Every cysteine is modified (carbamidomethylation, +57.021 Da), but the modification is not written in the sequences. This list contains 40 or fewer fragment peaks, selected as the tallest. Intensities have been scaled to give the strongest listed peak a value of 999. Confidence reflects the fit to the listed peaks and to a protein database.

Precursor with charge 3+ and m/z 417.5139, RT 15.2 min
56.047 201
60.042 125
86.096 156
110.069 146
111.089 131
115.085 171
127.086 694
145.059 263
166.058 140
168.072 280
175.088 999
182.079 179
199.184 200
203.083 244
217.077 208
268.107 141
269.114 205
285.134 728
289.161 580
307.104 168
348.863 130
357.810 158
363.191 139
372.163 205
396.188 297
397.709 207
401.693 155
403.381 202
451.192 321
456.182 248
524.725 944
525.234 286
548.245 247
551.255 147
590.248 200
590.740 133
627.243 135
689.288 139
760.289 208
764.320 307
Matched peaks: 110.069 is immonium H; 175.088 is a2; 203.083 is b2; 289.161 is y2; 451.192 is y8++; 524.725 is y9++; 548.245 is y5; 590.248 is y10++; 764.320 is y7
ID: AMFHSEGSDNR (confidence 99%)
Calculated monoisotopic mass: 1249.5146 Da; Intensity explained: 37%; Bond coverage: 6 of 10; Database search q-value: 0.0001; Measured neutral mass: 1249.520 Da

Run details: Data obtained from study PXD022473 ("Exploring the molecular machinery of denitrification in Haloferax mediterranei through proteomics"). Sample origin: Haloferax mediterranei ATCC 33500. Conditions of this sample: strain: R-4 (ATCC 33500); material: membrane fraction (detergent micelles); genotype: wild type; treatment: anaerobic with 50 mM nitrate (denitrifying); time: 6 days anaerobic incubation; medium: 20% salt water with 0.5% yeast extract; extract: Triton X-100 solubilised membrane proteins; method: reversed-phase peptide LC, positive ESI QTOF, Auto MS/MS. The enzyme used for digestion was trypsin. Peptides were fragmented with CID.